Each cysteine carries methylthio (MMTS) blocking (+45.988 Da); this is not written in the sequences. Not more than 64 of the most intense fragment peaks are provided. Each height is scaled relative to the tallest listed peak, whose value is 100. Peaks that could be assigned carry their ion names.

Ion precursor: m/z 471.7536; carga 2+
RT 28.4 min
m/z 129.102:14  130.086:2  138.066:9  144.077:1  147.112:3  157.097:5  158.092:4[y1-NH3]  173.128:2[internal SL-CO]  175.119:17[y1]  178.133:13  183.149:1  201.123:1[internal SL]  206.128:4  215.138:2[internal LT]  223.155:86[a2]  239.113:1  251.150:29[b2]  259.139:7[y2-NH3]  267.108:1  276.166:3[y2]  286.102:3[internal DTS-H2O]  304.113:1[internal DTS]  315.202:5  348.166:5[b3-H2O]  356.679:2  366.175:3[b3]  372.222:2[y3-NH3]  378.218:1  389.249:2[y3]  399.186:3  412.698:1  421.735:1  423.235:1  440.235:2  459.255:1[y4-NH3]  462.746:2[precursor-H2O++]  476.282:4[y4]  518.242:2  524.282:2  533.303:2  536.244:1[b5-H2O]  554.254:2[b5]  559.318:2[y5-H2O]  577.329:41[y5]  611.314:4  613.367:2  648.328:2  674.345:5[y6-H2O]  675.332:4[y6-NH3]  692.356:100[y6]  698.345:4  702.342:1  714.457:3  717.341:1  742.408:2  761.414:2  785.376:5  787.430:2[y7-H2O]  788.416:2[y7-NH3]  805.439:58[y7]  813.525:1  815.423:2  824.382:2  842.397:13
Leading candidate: HIDTSLTR (0.99)
Elemental formula: C39H67N13O14
Monoisotopic mass: 941.4930 Da
Backbone bonds with an ion: 7 of 7
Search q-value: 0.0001
Source protein: Uncharacterized protein (AXG93_1409s1230, A0A176WKT2)
Taxon: Marchantia polymorpha
Order not shown by the fragments: none

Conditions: Sample: Marchantia polymorpha. Protease for the digest: trypsin. Acquisition: HCD on Orbitrap Exploris 480.